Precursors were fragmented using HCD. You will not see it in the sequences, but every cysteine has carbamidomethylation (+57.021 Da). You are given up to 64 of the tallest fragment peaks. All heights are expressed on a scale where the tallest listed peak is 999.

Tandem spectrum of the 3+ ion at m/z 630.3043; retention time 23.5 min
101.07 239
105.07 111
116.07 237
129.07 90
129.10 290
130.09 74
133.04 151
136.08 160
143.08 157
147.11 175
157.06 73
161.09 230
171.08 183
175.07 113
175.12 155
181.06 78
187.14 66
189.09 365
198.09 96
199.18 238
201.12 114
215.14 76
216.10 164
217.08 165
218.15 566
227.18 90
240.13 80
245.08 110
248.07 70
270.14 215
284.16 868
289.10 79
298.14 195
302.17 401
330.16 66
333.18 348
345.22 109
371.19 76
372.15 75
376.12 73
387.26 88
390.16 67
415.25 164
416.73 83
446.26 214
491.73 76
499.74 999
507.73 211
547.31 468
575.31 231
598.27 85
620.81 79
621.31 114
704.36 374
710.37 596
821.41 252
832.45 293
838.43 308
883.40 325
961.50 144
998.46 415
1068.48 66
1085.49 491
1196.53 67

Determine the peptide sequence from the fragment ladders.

The precursor, m/z 630.3043 with charge state 3+, has neutral mass 1887.891 Da.

Starting from water plus a proton (19.018), the y series reads from the C-terminus:
y1 147.11: +128.09 = K
y2 218.15: +71.04 = A
y3 333.18: +115.03 = D
y4 446.26: +113.08 = L/I
y5 547.31: +101.05 = T
y6 710.37: +163.06 = Y
y7 838.43: +128.06 = Q
y8 998.46: +160.03 = C(+57.02)
y9 1085.49: +87.03 = S
MH+ exceeds the last y ion by 803.41, corresponding to a stretch that the mass alone does not identify

b series, read from the N-terminus, beginning at a proton (1.007):
b2 189.09: +188.08 = a gap consistent with S + T
b3 302.17: +113.08 = L/I
b4 415.25: +113.08 = L/I

Between the cleavages of b 415.25 and y 1085.49, by the precursor mass: 389.17 = a stretch that the mass alone does not identify

Putting the steps together: [188.08 Da]LL[389.17 Da]SCQYTLDAK. This is not a full sequence. Leu and Ile weigh the same, so both are written L.

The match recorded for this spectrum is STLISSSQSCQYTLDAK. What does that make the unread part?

The gap of 188.08 is ST, calculated 188.080.
The gap of 389.17 is SSSQ, calculated 389.155.
The peptide's calculated mass is 1887.888 Da.

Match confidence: secure, 99%
Marked peaks:
147.11: y1
218.15: y2
333.18: y3
446.26: y4
547.31: y5
710.37: y6
838.43: y7
998.46: y8
499.74: y8^2
1085.49: y9
189.09: b2
302.17: b3
415.25: b4
129.10: y1-H2O
130.09: y1-NH3
201.12: y2-NH3
821.41: y7-NH3
1196.53: y10-NH3
598.27: y10-H2O^2
171.08: b2-H2O
284.16: b3-H2O
161.09: a2
387.26: a4
157.06: SS-H2O internal
175.07: SS internal
187.14: TL-CO internal
198.09: SQ-H2O internal
199.18: LI-CO internal
215.14: TL internal
216.10: SQ internal
227.18: LI internal
248.07: SC internal
289.10: CQ internal
330.16: TLD internal
390.16: SSSQ internal
101.07: immonium Q
133.04: immonium C(cam)
136.08: immonium Y